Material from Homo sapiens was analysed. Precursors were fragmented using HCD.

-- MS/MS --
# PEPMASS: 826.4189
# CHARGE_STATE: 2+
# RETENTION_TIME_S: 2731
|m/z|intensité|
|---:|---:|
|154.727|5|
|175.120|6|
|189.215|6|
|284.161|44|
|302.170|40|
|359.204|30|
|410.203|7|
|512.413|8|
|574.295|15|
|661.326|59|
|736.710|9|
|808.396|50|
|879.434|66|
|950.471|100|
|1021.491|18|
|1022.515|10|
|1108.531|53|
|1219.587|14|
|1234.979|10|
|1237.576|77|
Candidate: TSLIESAAAFSSQPSR
ID confidence: very high
Modified residues: none | Formula: C70H114N20O26 | Precursor error: +1.2 ppm | Backbone bonds with an ion: 11 of 15 | Protein's organism: Homo sapiens | Precursor neutral mass: 1650.823 Da | Order not fixed by the main ion series: T1-L3, S12-Q13, P14-S15
Explained peaks: y1 (175.120), b3-H2O (284.161), b3 (302.170), y3 (359.204), y5 (574.295), y6 (661.326), y7 (808.396), y8 (879.434), y9 (950.471), y10 (1021.491), y11 (1108.531), y12-H2O (1219.587), y12 (1237.576)